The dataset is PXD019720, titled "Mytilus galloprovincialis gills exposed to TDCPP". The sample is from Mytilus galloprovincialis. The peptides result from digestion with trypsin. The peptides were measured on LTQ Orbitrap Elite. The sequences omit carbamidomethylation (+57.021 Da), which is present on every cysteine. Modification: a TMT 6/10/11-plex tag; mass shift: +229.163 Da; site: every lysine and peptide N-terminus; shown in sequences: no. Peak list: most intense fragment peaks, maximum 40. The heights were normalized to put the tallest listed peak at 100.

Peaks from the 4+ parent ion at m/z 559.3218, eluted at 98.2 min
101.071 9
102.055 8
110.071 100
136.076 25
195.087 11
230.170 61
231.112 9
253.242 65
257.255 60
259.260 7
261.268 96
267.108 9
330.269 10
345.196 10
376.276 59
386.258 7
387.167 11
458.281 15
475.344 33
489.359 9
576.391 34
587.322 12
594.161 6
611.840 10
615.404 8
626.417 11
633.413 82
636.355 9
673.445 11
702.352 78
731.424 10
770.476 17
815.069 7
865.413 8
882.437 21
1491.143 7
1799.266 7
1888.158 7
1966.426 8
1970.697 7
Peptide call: DLEDYKIEHGTVK
Confidence: 99%
Monoisotopic mass: 2233.2563 Da | Backbone bonds with an ion: 11 of 12 | Protein: glutamate dehydrogenase [NAD(P)(+)] (MGAL_10B037537, A0A8B6DR79) | Position in protein: 331-343 | Neutral mass: 2233.258 Da
Fragment assignments:
101.071 9 none
102.055 8 E immonium
110.071 100 H immonium
136.076 25 Y immonium
195.087 11 HG internal
230.170 61 intact tag
231.112 9 none
253.242 65 none
257.255 60 none
259.260 7 none
261.268 96 none
267.108 9 EH internal
330.269 10 none
345.196 10 b1
376.276 59 y1
386.258 7 none
387.167 11 none
458.281 15 b2
475.344 33 y2
489.359 9 none
576.391 34 y3
587.322 12 b3
594.161 6 none
611.840 10 b6++
615.404 8 y4-H2O
626.417 11 none
633.413 82 y4
636.355 9 DYK internal
673.445 11 none
702.352 78 b4
731.424 10 none
770.476 17 y5
815.069 7 none
865.413 8 b5
882.437 21 none
1491.143 7 none
1799.266 7 none
1888.158 7 none
1966.426 8 none
1970.697 7 none